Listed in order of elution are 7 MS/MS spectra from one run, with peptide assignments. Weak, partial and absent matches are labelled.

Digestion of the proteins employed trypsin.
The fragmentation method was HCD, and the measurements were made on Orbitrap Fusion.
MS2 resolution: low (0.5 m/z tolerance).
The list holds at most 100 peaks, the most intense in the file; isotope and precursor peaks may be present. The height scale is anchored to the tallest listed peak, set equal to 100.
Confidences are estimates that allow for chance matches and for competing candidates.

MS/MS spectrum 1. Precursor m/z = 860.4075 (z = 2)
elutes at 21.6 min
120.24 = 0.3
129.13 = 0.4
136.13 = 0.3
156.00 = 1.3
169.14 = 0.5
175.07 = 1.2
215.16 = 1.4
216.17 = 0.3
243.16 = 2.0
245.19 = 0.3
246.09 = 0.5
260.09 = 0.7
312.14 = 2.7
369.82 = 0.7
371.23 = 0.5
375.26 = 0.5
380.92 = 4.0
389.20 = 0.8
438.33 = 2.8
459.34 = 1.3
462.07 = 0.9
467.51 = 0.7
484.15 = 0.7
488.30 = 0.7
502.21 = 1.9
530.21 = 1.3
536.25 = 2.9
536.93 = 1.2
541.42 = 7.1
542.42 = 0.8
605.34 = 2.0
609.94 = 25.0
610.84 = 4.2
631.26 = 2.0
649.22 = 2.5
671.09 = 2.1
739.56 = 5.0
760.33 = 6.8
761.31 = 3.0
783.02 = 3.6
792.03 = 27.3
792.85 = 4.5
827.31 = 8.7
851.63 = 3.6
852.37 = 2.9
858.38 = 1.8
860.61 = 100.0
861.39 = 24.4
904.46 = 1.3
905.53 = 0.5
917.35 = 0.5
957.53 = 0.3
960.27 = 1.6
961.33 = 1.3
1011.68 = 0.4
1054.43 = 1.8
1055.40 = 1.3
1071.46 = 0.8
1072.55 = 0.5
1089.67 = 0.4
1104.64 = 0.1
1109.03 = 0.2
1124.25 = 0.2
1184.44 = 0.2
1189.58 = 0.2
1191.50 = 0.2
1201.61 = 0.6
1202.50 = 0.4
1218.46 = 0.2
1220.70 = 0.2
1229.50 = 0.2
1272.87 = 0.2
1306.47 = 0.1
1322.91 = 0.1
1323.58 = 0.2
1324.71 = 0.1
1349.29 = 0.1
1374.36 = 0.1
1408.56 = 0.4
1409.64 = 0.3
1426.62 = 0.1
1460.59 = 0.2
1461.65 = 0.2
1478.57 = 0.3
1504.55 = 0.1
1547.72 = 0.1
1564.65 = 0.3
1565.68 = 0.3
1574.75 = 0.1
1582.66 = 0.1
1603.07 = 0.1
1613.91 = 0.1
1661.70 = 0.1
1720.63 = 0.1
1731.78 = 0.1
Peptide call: IESGDFPVN(+0.98)EYRRH
Certainty: 0.99
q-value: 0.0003
Fragment annotation: 156.00 [y1], 215.16 [a2], 243.16 [b2], 484.15 [b5-H2O], 502.21 [b5], 536.25 [y8²⁺], 609.94 [y9²⁺], 649.22 [b6], 739.56 [y12²⁺], 760.33 [y5], 761.31 [y5+i], 783.02 [b13²⁺], 827.31 [b8-H2O], 851.63 [prec-H2O²⁺], 852.37 [prec-NH3²⁺], 858.38 [y6-NH3], 960.27 [b9], 1054.43 [y8-NH3], 1055.40 [y8-NH3+i], 1201.61 [y9-NH3], 1202.50 [y9-NH3+i]

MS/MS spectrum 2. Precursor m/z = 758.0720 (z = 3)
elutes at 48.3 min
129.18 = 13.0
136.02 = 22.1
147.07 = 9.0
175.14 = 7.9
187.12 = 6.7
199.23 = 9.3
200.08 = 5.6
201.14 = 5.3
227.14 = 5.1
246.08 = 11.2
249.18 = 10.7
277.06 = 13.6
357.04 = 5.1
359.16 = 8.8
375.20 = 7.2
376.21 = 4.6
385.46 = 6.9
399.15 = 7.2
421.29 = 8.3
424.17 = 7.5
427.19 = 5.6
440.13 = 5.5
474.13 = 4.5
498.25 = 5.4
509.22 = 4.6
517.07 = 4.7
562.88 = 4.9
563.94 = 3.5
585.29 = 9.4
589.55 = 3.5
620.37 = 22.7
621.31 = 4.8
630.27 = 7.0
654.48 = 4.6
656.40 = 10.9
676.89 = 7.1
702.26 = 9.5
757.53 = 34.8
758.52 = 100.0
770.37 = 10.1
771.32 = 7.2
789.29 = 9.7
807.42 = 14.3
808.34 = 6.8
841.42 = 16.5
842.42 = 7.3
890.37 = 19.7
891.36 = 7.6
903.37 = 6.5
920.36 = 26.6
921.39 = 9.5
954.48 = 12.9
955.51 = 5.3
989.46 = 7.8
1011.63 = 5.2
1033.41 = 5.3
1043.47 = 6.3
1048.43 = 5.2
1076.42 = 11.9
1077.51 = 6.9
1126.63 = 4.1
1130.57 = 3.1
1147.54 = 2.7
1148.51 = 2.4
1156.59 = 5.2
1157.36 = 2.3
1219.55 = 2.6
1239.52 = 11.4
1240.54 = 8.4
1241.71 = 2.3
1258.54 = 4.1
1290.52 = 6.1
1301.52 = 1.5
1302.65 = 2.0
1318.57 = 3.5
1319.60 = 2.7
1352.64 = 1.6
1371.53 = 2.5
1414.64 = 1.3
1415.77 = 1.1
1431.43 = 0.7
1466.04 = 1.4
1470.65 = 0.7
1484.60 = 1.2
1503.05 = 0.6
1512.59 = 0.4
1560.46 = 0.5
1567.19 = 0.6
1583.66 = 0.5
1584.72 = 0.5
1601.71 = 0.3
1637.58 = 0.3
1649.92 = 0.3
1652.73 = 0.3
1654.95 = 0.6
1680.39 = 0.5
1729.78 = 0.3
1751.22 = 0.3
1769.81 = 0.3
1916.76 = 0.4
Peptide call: RLTTIANALGNNIN(+0.98)GQPVNYK
Certainty: 0.35
Could also be: RLTTIANALGNNINGQ(+0.98)PVNYK [0.30]; RLTTIANALGNNINGQPVN(+0.98)YK [0.25]
Fragment annotation (top candidate): 129.18 [a1 or y1-H2O], 136.02 [immonium Y], 147.07 [y1], 421.29 [b8²⁺], 424.17 [y3], 585.29 [b5], 620.37 [y5 or b12²⁺], 656.40 [b6], 676.89 [b13²⁺], 770.37 [b7], 841.42 [b8], 842.42 [b8+i], 903.37 [y8-NH3], 920.36 [y8], 921.39 [y8+i], 954.48 [b9], 955.51 [b9+i], 1011.63 [b10], 1033.41 [y9], 1147.54 [y10], 1148.51 [y10+i], 1239.52 [b12], 1240.54 [b12+i], 1301.52 [y12-NH3], 1318.57 [y12], 1319.60 [y12+i], 1352.64 [b13], 1414.64 [y13-NH3], 1415.77 [y13-NH3+i], 1652.73 [b16]

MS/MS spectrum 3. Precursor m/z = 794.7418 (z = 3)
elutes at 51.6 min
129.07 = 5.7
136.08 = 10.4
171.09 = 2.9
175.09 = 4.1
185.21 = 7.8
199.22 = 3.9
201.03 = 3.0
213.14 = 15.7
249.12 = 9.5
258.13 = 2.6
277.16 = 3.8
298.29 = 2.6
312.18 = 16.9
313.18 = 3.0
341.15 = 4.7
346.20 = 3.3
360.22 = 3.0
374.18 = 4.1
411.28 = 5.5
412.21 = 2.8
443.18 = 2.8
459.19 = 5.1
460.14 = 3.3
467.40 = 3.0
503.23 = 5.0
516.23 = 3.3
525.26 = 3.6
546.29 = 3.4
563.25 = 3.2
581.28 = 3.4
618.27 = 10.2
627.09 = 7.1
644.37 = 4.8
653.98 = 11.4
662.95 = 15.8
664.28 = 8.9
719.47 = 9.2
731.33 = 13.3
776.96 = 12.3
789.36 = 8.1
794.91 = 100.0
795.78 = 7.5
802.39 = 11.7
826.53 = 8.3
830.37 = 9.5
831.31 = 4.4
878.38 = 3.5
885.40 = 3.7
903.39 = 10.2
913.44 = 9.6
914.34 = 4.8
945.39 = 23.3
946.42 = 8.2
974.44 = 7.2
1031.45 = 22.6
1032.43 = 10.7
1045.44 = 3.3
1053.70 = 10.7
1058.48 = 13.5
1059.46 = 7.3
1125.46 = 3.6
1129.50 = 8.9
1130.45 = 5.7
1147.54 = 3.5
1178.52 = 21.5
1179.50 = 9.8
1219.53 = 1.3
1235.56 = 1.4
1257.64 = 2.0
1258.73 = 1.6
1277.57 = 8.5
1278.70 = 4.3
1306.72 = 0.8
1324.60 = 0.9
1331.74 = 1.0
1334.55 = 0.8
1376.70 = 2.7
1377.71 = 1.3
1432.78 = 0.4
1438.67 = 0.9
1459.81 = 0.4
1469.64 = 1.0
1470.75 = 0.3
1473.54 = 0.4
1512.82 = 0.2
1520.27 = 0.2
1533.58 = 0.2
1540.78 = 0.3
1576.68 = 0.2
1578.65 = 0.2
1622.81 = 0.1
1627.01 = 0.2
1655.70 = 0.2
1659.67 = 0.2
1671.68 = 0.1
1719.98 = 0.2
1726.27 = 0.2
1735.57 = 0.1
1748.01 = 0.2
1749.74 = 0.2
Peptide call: YIN(+0.98)DRHLPDKAIDVIDEAGAR
Certainty: 0.55
Could also be: YINDR(+0.98)HLPDKAIDVIDEAGAR [0.10]; other [0.35]
Fragment annotation (top candidate): 136.08 [immonium Y], 175.09 [y1], 249.12 [a2], 277.16 [b2], 374.18 [y4], 503.23 [y5], 563.25 [b9²⁺], 618.27 [y6], 627.09 [b10²⁺], 653.98 [b11-H2O²⁺], 662.95 [b11²⁺], 664.28 [y18³⁺ or b17-H2O³⁺], 719.47 [b12²⁺], 731.33 [y7], 776.96 [b13²⁺], 826.53 [b14²⁺], 830.37 [y8], 831.31 [y8+i], 885.40 [a7], 913.44 [b7], 914.34 [b7+i], 945.39 [y9], 946.42 [y9+i], 1031.45 [b18-H2O²⁺], 1053.70 [y19²⁺], 1058.48 [y10], 1059.46 [y10+i], 1125.46 [b9], 1129.50 [y11], 1130.45 [y11+i], 1235.56 [b10-H2O], 1257.64 [y12], 1258.73 [y12+i], 1306.72 [b11-H2O], 1324.60 [b11], 1469.64 [y14], 1470.75 [y14+i]

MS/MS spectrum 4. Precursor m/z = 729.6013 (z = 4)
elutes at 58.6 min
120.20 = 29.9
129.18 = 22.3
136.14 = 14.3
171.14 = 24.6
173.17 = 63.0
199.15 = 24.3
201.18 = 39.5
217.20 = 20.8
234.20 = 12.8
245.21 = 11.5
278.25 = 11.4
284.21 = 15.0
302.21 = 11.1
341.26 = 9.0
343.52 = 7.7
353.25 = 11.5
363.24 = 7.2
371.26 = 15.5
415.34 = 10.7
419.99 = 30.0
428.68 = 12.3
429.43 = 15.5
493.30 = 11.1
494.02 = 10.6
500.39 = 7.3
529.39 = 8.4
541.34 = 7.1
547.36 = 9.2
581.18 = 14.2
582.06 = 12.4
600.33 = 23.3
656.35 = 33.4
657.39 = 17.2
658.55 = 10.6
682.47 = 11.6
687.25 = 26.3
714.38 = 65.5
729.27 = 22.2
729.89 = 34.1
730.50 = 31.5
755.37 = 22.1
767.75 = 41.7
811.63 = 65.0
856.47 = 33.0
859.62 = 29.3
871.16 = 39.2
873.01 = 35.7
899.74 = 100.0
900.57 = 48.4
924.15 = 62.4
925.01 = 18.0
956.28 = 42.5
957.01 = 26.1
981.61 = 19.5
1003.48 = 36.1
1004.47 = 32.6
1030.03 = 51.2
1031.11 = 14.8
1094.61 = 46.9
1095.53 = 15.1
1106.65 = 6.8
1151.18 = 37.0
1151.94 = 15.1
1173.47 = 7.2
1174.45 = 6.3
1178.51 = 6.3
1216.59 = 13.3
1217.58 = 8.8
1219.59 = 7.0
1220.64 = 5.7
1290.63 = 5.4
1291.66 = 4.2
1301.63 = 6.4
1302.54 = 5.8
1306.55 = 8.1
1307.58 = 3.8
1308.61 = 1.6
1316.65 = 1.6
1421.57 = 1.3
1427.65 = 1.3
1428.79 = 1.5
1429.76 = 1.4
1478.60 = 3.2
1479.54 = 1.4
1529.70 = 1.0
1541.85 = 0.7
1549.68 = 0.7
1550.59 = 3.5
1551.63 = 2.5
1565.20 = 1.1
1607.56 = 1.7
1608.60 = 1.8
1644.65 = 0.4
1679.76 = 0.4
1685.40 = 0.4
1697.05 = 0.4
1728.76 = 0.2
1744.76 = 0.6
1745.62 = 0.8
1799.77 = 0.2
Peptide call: SIIGLMIESNIHEGN(+0.98)QSSEQPRSEMK
Certainty: 0.55
Could also be: SIIGLMIESNIHEGNQ(+0.98)SSEQPRSEMK [0.40]
Fragment annotation (top candidate): 129.18 [y1-H2O], 173.17 [a2], 201.18 [b2], 278.25 [y2], 353.25 [b4-H2O], 371.26 [b4], 429.43 [b8²⁺ or y7-H2O²⁺], 687.25 [y18³⁺], 767.75 [y20³⁺], 811.63 [y21³⁺], 873.01 [y15²⁺], 924.15 [b25³⁺], 956.28 [b18²⁺], 1030.03 [y18²⁺], 1094.61 [y19²⁺], 1151.18 [y20²⁺], 1178.51 [y10], 1216.59 [y21²⁺], 1290.63 [b12-H2O], 1301.63 [y23²⁺], 1306.55 [y11], 1307.58 [y11+i], 1478.60 [y13], 1479.54 [y13+i], 1744.76 [y15], 1745.62 [y15+i]

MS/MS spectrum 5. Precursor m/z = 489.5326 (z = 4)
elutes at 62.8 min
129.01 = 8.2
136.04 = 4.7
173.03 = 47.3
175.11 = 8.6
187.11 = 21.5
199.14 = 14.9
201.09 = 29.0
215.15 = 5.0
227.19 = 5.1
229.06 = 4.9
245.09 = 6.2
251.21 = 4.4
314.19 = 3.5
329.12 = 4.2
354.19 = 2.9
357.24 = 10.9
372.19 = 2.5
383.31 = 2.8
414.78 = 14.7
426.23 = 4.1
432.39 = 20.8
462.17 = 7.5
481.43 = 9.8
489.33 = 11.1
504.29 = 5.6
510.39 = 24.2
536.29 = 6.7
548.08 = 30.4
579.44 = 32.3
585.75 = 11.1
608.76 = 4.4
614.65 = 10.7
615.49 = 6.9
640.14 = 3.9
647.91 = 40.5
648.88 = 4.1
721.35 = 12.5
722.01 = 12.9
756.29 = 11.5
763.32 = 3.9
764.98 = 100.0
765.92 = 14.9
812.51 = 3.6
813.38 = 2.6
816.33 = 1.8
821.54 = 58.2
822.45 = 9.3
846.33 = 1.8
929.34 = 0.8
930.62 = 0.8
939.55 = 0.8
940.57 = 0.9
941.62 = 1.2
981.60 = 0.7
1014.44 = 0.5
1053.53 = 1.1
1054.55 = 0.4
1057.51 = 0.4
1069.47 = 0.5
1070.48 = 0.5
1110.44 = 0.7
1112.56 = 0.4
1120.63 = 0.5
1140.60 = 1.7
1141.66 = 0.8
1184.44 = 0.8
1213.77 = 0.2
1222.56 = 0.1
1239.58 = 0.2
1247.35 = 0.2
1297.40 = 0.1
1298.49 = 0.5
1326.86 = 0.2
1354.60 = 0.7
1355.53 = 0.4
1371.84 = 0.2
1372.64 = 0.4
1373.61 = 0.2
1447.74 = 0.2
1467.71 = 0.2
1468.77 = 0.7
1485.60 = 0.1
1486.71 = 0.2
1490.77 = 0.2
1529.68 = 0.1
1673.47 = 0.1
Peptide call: LSIISFHSLEDRIVK(+42.01)R
Certainty: 0.85
Could also be: other [0.15]
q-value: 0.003
Fragment annotation: 173.03 [a2], 175.11 [y1], 201.09 [b2], 314.19 [b3], 357.24 [y5²⁺], 414.78 [y6²⁺], 432.39 [y10³⁺], 481.43 [y11³⁺], 510.39 [y12³⁺], 536.29 [y8²⁺], 548.08 [y13³⁺], 579.44 [y9²⁺], 585.75 [y14³⁺], 614.65 [y15³⁺], 647.91 [y10²⁺], 721.35 [y11²⁺], 756.29 [b13²⁺ or y12-H2O²⁺], 764.98 [y12²⁺], 812.51 [y13-H2O²⁺], 821.54 [y13²⁺]

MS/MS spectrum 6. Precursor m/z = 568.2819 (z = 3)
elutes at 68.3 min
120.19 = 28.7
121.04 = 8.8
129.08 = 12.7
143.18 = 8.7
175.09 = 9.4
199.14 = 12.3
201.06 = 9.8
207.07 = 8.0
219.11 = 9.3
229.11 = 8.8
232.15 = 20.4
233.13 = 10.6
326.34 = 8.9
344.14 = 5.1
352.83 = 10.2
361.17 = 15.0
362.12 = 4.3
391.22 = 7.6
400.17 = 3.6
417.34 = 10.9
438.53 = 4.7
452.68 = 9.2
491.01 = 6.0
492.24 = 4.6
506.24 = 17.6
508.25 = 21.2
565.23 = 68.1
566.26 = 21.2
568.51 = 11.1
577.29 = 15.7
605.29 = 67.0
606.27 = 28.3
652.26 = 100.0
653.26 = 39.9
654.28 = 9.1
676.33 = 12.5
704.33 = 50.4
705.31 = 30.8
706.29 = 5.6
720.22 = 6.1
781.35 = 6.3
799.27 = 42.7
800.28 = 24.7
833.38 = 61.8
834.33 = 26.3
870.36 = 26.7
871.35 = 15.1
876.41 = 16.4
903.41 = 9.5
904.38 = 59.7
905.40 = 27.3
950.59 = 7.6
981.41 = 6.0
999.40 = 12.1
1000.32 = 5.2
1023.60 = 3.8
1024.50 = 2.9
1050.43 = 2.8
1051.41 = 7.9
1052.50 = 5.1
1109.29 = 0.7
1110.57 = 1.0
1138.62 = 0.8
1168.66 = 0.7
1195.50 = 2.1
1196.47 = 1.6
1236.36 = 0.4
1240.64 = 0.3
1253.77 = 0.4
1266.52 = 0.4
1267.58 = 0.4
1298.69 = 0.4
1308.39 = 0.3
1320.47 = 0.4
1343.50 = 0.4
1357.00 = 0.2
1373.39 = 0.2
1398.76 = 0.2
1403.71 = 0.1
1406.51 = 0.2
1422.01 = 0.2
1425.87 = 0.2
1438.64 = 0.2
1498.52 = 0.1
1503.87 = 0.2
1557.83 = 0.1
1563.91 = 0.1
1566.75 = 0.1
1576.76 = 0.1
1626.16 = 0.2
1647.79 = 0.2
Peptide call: RWYVVQ(+0.98)AFSGFEGR
Certainty: 0.99
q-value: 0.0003
Fragment annotation: 120.19 [immonium F], 129.08 [a1], 175.09 [y1], 232.15 [y2], 344.14 [y3-NH3], 352.83 [b5²⁺], 361.17 [y3], 362.12 [y3+i], 391.22 [y7-H2O²⁺], 400.17 [y7²⁺], 417.34 [b6²⁺], 452.68 [b7²⁺], 506.24 [b3], 508.25 [y4], 565.23 [y5], 566.26 [y5+i], 577.29 [a4], 605.29 [b4], 606.27 [b4+i], 652.26 [y6], 653.26 [y6+i], 676.33 [a5], 704.33 [b5], 781.35 [y7-H2O], 799.27 [y7], 800.28 [y7+i], 833.38 [b6], 834.33 [b6+i], 870.36 [y8], 871.35 [y8+i], 876.41 [a7], 904.38 [b7], 905.40 [b7+i], 981.41 [y9-H2O], 999.40 [y9], 1000.32 [y9+i], 1051.41 [b8], 1052.50 [b8+i], 1195.50 [b10], 1196.47 [b10+i]

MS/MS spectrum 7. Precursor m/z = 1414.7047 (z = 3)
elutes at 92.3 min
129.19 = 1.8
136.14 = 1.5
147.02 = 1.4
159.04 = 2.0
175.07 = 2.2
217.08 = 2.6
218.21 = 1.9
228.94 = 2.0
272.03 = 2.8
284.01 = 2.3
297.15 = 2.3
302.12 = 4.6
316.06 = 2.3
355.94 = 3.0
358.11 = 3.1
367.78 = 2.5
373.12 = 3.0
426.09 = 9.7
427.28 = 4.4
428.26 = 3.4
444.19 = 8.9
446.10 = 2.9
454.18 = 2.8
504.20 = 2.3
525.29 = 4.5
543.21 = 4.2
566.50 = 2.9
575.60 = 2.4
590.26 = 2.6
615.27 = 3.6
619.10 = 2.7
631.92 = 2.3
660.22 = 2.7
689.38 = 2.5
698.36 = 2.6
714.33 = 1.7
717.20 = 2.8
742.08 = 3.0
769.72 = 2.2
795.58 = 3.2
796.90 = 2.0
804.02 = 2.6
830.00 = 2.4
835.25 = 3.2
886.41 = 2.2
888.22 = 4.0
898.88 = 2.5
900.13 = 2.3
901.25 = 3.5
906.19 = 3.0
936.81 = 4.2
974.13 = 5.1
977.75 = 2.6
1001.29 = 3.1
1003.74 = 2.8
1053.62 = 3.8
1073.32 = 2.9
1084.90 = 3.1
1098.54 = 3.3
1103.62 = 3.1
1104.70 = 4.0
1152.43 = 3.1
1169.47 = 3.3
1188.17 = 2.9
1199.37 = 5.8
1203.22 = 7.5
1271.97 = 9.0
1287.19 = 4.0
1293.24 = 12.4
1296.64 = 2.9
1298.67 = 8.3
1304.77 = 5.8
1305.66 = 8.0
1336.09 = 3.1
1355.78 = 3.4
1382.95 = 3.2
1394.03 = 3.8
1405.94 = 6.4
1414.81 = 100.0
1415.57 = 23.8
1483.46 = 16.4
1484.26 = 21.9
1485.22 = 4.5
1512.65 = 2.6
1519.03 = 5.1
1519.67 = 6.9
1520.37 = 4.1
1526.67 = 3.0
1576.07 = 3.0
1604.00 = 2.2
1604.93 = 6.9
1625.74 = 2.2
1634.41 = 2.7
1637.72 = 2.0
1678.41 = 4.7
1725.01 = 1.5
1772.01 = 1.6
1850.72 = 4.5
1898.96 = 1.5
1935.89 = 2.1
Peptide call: ATEAAVSEEFGLAPFLPDQ(+0.98)IHFVHSQELLSRYPDLDAK
Certainty: 0.70
Could also be: other [0.30]
Fragment annotation: 129.19 [y1-H2O], 136.14 [immonium Y], 147.02 [y1], 302.12 [b3], 373.12 [b4], 426.09 [b5-H2O], 444.19 [b5], 446.10 [y4], 525.29 [b6-H2O], 543.21 [b6], 886.41 [y15²⁺], 888.22 [b9], 977.75 [y8], 1199.37 [y20²⁺], 1304.77 [b24²⁺], 1483.46 [y25²⁺], 1519.67 [y26²⁺], 1576.07 [y27²⁺], 1772.01 [y15], 1850.72 [y32²⁺], 1898.96 [b34²⁺], 1935.89 [y34²⁺]